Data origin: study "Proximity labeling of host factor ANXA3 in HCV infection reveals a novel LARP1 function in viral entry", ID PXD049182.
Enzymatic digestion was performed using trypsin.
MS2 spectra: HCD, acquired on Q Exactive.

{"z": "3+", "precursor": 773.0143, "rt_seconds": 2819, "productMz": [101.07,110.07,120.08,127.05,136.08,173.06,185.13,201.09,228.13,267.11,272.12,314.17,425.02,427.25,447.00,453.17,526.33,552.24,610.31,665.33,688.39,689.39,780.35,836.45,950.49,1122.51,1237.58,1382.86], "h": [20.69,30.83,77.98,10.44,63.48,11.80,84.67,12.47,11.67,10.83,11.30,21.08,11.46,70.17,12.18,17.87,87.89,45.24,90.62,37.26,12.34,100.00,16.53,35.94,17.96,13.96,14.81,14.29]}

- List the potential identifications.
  {"ADEHVIDQGDDGDNFYVIER(+10.01)": "near certain, 99%"}

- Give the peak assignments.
  689.39 y5+
526.33 y4+
185.13 y1+
120.08 Imm-F
427.25 y3+
136.08 Imm-Y
552.24 b5+
665.33 b6+
836.45 y6+
110.07 Imm-H
314.17 y2+
101.07 Imm-Q
950.49 y7+
453.17 b4+
780.35 b7+
1237.58 y10+
173.06 internal GD
267.11 internal EH

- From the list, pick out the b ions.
  b4, b5, b6 and b7.

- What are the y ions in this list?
  y1, y2, y3, y4, y5, y6, y7 and y10.

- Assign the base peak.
  The signal at m/z 689.39 is annotated y5+: the last 5 residues (YVIER), charge 1+.

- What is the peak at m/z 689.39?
  m/z 689.39 corresponds to y5+, i.e. the last 5 residues (YVIER), charge 1+.